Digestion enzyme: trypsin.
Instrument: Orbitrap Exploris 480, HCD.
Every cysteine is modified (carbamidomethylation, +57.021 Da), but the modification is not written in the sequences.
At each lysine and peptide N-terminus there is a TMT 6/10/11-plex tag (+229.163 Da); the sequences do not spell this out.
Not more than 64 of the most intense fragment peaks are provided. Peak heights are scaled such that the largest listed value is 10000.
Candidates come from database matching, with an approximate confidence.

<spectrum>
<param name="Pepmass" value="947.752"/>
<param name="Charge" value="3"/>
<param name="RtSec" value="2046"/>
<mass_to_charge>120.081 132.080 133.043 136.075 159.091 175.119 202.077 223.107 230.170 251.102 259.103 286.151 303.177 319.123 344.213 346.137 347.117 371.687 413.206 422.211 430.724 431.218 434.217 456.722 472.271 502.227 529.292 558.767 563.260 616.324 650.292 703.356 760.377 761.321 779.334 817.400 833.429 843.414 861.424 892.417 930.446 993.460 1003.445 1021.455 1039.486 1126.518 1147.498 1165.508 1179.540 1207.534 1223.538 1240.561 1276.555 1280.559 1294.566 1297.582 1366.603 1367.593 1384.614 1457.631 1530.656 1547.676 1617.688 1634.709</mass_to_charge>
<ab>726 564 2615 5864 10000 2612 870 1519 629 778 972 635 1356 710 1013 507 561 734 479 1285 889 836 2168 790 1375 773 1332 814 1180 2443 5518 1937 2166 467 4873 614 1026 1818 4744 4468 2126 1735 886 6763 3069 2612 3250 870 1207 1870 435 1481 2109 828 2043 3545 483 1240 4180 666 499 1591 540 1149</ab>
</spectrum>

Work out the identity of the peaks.
175.119: y1 +R
303.177: y2 +Q
434.217: y3 +M
563.260: y4 +E
650.292: y5 +S
779.334: y6 +E
892.417: y7 +L
1039.486: y8 +F
1126.518: y9 +S
1240.561: y10 +N
1297.582: y11 +G
1384.614: y12 +S
1547.676: y13 +Y
1634.709: y14 +S
344.213: b1 +N
472.271: b2 +Q
529.292: b3 +G
616.324: b4 +S
703.356: b5 +S
760.377: b6 +G
861.424: b7 +T
1021.455: b8 +C
1207.534: b9 +W
1294.566: b10 +S
1457.631: b11 +Y
286.151: y2-NH3
761.321: y6-H2O
1223.538: y10-NH3
1280.559: y11-NH3
1366.603: y12-H2O
1367.593: y12-NH3
1530.656: y13-NH3
1617.688: y14-NH3
843.414: b7-H2O
1003.445: b8-H2O
1276.555: b10-H2O
833.429: a7
993.460: a8
1179.540: a9
223.107: internal SY-CO
251.102: internal SY
259.103: internal SGN
319.123: internal CW-CO
346.137: internal SGNS
347.117: internal CW
120.081: F immonium
133.043: C(cam) immonium
136.075: Y immonium
159.091: W immonium
230.170: intact tag

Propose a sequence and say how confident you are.
NQGSSGTCWSYSGNSFLESEMQR
Est. probability: 0.99

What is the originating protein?
Aminopeptidase (EG352_08390, A0A1Z3W2E3, Chryseobacterium indologenes), residues 54 to 76; the same sequence is also encoded elsewhere (other genes: 5).

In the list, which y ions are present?
y1, y2, y3, y4, y5, y6, y7, y8, y9, y10, y11, y12, y13 and y14.

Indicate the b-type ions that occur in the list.
b1, b2, b3, b4, b5, b6, b7, b8, b9, b10 and b11.